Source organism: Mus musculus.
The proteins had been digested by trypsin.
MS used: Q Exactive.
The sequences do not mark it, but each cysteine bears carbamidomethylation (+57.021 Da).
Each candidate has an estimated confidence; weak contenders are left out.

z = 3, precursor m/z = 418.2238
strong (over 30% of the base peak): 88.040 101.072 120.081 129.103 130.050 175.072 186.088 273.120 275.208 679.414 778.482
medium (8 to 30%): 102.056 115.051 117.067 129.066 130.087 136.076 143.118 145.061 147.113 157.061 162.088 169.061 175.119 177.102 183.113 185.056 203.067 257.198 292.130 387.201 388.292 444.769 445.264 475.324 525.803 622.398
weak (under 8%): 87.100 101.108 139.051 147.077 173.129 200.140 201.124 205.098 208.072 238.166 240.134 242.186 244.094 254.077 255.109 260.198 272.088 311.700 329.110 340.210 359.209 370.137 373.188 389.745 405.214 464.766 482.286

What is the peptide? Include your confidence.
DSSGQVGFSIKK (confident)

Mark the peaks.
147.113 (y1), 275.208 (y2), 388.292 (y3), 475.324 (y4), 238.166 (y4++), 622.398 (y5), 311.700 (y5++), 679.414 (y6), 340.210 (y6++), 778.482 (y7), 389.745 (y7++), 482.286 (y9++), 525.803 (y10++), 203.067 (b2), 129.103 (y1-H2O), 130.087 (y1-NH3), 257.198 (y2-H2O), 444.769 (y8-H2O++), 445.264 (y8-NH3++), 185.056 (b2-H2O), 272.088 (b3-H2O), 329.110 (b4-H2O), 88.040 (a1), 175.072 (a2), 117.067 (int SG-CO), 145.061 (int SG), 173.129 (int SI-CO), 177.102 (int GF-CO), 183.113 (int SI-H2O), 186.088 (int GQ), 201.124 (int SI), 205.098 (int GF), 242.186 (int IK), 255.109 (int SGQ-H2O), 273.120 (int SGQ), 292.130 (int GFS), 405.214 (int GFSI), 101.072 (Imm-Q), 101.108 (Imm-K), 120.081 (Imm-F)

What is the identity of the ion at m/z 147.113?
Ion: y1. m/z: 147.113. Corresponds to the last residue (K), charge 1+.

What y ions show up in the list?
y1, y2, y3, y4, y5, y6, y7, y9 and y10.

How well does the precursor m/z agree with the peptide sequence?
Compared with the calculated m/z (418.2226), the error amounts to +2.9 ppm.

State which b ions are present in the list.
b2.